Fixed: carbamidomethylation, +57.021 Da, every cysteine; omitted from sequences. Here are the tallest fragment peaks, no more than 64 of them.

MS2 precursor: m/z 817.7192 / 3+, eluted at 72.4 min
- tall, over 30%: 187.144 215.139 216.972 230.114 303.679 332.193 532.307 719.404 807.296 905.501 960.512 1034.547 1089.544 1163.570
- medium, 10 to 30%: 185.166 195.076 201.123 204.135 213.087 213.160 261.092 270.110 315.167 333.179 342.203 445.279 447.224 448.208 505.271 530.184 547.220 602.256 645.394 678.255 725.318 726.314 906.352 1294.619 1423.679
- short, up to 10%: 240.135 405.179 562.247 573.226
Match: TLPDGYNMEVNQESNNISLGQK
Probability: 90%
Chemical formula: C102H163N29O39S
Intensity explained: 34%
Cleavages seen: 6 of 21
Organism: Streptococcus mutans
Observed mass: 2450.136 Da
Order not fixed by the main ion series: T1-L2, P3-E13, S14-N16, G20-K22
Matched peaks:
a2 187.144
b2 215.139
internal PDG 270.110
y3-17 315.167
y3 332.193
y4 445.279
y5 532.307
y6 645.394
internal PDGYNM 678.255
y9 960.512

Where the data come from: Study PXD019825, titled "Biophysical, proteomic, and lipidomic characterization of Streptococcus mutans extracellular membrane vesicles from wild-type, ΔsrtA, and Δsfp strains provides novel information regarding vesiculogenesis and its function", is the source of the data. The sample was sourced from Streptococcus mutans serotype C. Recorded for this sample: material: cytoplasmic membrane; medium: Terleckyj defined medium; genotype: wild type. Digestion enzyme: trypsin. The instrument in this experiment was Q Exactive HF.